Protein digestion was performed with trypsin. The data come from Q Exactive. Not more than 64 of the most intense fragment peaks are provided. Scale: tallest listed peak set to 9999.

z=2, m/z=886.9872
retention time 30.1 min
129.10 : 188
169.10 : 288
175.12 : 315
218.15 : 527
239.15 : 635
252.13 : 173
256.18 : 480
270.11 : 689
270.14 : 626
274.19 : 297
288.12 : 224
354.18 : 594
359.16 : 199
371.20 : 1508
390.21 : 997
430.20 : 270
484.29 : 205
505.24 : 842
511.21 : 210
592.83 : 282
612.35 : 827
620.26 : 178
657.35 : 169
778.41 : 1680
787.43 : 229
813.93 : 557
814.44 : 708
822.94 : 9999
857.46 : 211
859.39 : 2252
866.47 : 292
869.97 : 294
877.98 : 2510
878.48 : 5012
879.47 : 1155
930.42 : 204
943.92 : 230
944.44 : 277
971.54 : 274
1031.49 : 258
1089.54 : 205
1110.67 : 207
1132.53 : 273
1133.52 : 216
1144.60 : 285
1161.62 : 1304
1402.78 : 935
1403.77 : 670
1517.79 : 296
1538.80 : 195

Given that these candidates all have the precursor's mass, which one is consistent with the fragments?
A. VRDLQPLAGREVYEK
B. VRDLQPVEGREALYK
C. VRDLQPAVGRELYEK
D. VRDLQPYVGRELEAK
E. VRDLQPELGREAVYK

Answer: D
The counts of b and y ions that match are 8 for A, 8 for B, 8 for C, 13 for D and 8 for E.

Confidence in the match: firm
Explained peaks: 129.10: y1-18, 218.15: y2, 239.15: b2-17, 256.18: b2, 354.18: b3-17, 371.20: b3, 484.29: b4, 592.83: b10(2+), 612.35: b5, 657.35: b11(2+), 778.41: b13(2+), 813.93: b14(2+), 814.44: b14(2+) M+1, 877.98: precursor-18(2+), 878.48: precursor-17(2+), 971.54: b8, 1144.60: y10-17, 1161.62: y10, 1402.78: y12, 1517.79: y13, 1538.80: b13-17